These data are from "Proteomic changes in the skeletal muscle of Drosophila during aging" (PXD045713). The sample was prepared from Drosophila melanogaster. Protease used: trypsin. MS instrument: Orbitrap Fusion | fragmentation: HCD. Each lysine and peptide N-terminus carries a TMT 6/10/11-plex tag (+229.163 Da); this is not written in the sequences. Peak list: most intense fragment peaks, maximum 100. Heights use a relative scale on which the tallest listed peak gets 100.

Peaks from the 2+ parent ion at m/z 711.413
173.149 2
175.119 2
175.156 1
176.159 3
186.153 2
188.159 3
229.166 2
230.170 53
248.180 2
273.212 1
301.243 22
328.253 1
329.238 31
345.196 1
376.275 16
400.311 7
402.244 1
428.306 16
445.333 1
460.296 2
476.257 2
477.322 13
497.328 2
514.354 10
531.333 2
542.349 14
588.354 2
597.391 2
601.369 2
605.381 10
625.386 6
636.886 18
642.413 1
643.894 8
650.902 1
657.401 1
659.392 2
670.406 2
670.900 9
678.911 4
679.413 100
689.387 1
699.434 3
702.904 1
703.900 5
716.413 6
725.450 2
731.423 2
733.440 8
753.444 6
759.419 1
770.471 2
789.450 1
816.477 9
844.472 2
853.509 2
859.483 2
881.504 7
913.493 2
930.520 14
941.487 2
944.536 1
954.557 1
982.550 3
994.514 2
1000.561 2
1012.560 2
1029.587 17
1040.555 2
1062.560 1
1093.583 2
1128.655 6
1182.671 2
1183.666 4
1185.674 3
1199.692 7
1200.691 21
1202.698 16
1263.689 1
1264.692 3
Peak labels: 376.275 -> y1 +K | 477.322 -> y2 +T | 605.381 -> y3 +Q | 733.440 -> y4 +Q | 994.514 -> y6 +NM[+15.9949] | 1093.583 -> y7 +V | 329.238 -> b1 +V | 428.306 -> b2 +V | 542.349 -> b3 +N | 689.387 -> b4 +M[+15.9949] | 460.296 -> y2-NH3 | 588.354 -> y3-NH3 | 716.413 -> y4-NH3 | 816.477 -> y5-CH4SO | 930.520 -> y6-CH4SO | 1029.587 -> y7-CH4SO | 625.386 -> b4-CH4SO | 753.444 -> b5-CH4SO | 881.504 -> b6-CH4SO | 982.550 -> b7-CH4SO | 301.243 -> a1 | 400.311 -> a2 | 514.354 -> a3 | 679.413 -> parent-CH4SO(2+) | 702.904 -> parent-NH3(2+) | 230.170 -> whole tag
Potential peptides:
  VVNM[+15.9949]QQTK (99%)
Modified residues: oxidation on M4; Chemical formula: C55[13C]8H110N14[15N]2O18S; Calculated monoisotopic mass: 1420.8114 Da; Share of listed intensity explained: 68%; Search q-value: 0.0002